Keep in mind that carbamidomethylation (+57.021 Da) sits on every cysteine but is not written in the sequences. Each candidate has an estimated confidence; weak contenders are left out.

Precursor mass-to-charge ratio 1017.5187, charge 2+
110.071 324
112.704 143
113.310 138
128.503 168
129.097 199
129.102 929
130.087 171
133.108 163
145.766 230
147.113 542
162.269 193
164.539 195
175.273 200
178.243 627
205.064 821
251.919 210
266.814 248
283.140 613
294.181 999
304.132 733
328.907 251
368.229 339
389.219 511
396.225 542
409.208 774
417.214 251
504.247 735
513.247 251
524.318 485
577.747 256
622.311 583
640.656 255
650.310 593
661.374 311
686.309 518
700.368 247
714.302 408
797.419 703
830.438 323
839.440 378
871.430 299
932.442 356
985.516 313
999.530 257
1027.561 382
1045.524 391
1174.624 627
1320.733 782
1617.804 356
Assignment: GM(ox)VLCHPGQIKPYKN(deam)FK [very strong]
Elemental formula: C92H144N24O24S2 | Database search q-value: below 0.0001 | Protein: Elongation factor Tu (tuf, A0A2G9IHV0) | Residues: 291-307 | Species: Prevotella intermedia | Residues the ladder does not order: G1-M2, C5-H6, P7-K11, Y13-K14
Fragment ions: 110.071 is immonium H | 129.102 is y1-H2O | 130.087 is y1-NH3 | 147.113 is y1 | 205.064 is b2 | 283.140 is int. PGQ | 294.181 is y2 | 304.132 is b3 | 389.219 is a4 | 396.225 is int. PGQI | 409.208 is y3 | 417.214 is b4 | 504.247 is int. PYKN(deam) | 513.247 is b5-CH4SO | 524.318 is int. PGQIK | 650.310 is b6-CH4SO | 686.309 is a6 | 700.368 is y5 | 714.302 is b6 | 797.419 is y6 | 932.442 is b9-CH4SO | 985.516 is parent-CH4SO²⁺ | 1045.524 is b10-CH4SO | 1320.733 is y11 | 1617.804 is y13

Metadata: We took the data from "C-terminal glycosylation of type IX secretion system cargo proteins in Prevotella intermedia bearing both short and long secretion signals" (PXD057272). The sample comes from Prevotella intermedia ATCC 25611 = DSM 20706. Sample details: strain: ATCC 25611; medium: brain-heart infusion and tryptic soy broth with hemin, vitamin K and cysteine; time: 24 h growth. Cleaved with trypsin. Data acquired on Orbitrap Fusion Lumos.